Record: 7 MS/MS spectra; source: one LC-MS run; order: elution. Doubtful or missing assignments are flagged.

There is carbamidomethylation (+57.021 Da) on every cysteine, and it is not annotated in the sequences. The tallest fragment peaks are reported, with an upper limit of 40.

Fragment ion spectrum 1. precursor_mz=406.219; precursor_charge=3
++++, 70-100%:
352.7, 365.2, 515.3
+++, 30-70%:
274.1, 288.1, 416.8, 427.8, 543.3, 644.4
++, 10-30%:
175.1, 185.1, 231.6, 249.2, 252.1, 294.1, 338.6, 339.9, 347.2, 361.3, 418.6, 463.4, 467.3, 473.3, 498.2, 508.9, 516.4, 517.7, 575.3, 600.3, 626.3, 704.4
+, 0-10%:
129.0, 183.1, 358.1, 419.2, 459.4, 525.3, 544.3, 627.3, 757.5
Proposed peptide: GVVEKELDAEK
Reliability: 0.60
Neutral mass: 1215.635 Da
Fragment annotation:
352.7 y6^2
288.1 y5^2
416.8 y7^2
575.3 y5
231.6 y4^2
704.4 y6
347.2 y3
129.0 a2 or y1-H2O

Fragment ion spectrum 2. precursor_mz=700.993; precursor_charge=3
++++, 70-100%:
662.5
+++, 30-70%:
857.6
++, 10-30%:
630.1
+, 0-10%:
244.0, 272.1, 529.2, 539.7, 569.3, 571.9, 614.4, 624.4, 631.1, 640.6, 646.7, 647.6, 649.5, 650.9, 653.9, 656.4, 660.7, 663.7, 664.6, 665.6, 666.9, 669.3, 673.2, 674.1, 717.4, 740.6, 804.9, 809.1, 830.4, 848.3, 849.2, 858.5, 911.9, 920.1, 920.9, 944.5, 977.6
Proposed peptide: none found
Neutral mass: 2099.957 Da

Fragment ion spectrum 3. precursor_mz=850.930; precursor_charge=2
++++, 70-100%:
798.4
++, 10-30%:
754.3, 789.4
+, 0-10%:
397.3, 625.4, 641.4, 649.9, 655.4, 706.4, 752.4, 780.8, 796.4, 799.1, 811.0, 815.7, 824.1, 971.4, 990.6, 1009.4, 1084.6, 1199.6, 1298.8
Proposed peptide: no reliable match
Neutral mass: 1699.845 Da

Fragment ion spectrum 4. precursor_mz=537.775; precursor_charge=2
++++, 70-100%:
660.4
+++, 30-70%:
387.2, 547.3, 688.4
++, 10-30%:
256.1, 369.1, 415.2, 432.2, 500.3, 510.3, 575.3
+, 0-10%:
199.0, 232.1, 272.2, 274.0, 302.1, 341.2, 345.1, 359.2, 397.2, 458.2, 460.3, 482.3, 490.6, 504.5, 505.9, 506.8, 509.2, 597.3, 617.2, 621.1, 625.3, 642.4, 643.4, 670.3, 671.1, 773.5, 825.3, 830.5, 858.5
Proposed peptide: no reliable match
Neutral mass: 1073.535 Da

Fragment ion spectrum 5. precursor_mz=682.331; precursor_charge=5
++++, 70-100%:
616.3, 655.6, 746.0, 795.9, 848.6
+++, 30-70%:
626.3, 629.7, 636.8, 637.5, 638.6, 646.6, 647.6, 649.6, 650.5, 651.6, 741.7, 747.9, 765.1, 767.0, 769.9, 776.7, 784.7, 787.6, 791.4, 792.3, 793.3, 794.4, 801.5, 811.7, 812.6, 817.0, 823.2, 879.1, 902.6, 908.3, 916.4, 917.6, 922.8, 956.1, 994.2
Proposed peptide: unassigned
Neutral mass: 3406.619 Da

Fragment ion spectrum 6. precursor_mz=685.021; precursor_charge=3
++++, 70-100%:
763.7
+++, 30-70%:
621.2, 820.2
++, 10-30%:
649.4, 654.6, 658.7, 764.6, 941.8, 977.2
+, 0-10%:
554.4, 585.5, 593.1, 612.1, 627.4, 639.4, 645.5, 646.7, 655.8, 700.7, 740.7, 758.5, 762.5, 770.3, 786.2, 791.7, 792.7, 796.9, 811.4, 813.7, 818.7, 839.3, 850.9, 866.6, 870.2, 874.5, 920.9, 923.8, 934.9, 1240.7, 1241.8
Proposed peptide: no peptide assigned
Neutral mass: 2052.041 Da

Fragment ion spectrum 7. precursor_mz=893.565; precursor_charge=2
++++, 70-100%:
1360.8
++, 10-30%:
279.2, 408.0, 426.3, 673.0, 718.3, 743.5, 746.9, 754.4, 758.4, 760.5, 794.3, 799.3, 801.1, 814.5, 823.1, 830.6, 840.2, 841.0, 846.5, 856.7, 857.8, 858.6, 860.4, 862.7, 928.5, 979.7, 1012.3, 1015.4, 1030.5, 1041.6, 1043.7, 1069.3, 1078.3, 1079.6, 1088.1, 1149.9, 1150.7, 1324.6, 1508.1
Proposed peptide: unknown
Neutral mass: 1785.115 Da

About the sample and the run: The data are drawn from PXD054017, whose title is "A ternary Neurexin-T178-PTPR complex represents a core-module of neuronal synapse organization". The study covers Mus musculus and Rattus norvegicus. Recorded for this sample: material: brain membrane fraction; treatment: affinity purification with anti-GBRG2; method: Orbitrap Elite, CID top10. Proteins were proteolysed with trypsin. The fragment scans are low resolution (about ±0.5 m/z).